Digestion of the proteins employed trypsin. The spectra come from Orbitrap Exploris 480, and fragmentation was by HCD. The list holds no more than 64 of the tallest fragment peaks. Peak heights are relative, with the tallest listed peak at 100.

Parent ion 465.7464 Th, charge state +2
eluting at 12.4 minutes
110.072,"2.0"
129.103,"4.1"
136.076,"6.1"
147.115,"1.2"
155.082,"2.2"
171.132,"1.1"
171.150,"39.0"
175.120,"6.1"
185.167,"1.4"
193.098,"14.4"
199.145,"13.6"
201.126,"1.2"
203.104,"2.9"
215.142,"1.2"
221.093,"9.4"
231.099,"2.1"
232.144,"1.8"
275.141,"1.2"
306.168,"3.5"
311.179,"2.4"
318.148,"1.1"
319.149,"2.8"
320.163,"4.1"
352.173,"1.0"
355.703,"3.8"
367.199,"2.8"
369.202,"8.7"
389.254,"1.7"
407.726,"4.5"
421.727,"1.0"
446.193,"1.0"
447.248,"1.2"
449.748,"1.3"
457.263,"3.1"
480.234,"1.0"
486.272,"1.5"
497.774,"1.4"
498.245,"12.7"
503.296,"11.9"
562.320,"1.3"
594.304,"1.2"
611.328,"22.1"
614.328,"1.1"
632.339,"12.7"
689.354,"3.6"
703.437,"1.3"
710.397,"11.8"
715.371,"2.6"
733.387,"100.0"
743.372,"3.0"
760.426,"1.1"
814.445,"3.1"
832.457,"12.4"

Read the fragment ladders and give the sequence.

The neutral mass is 929.478 Da for the 2+ precursor at m/z 465.7464.

y series, read from the C-terminus, starting from water plus a proton (19.018):
y1 175.120: +156.102 = R
y2 232.144: +57.024 = G
y3 369.202: +137.058 = H
y4 498.245: +129.043 = E
y5 611.328: +113.083 = L/I
y6 710.397: +99.069 = V
Remaining mass between the last y ion and MH+: 220.09 = maybe G + Y; order not shown

The b ladder begins at 1.007 (a proton) and is read from the N-terminus:
b2 221.093: +220.086 = maybe G + Y; order not shown
b3 320.163: +99.070 = V

So far the sequence reads (220.086 Da)VLEHGR, with masses in place of the unread parts. L is written for L/I.

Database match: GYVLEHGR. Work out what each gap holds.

The gap of 220.086 is GY, calculated 220.085.
Peptide mass: 929.472 Da (calculated).

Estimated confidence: secure, 99%
Ion assignments:
175.120,y1
232.144,y2
369.202,y3
498.245,y4
611.328,y5
306.168,y5^2
710.397,y6
355.703,y6^2
221.093,b2
320.163,b3
352.173,y3-17
480.234,y4-18
594.304,y5-17
193.098,a2
110.072,imm(H)
136.076,imm(Y)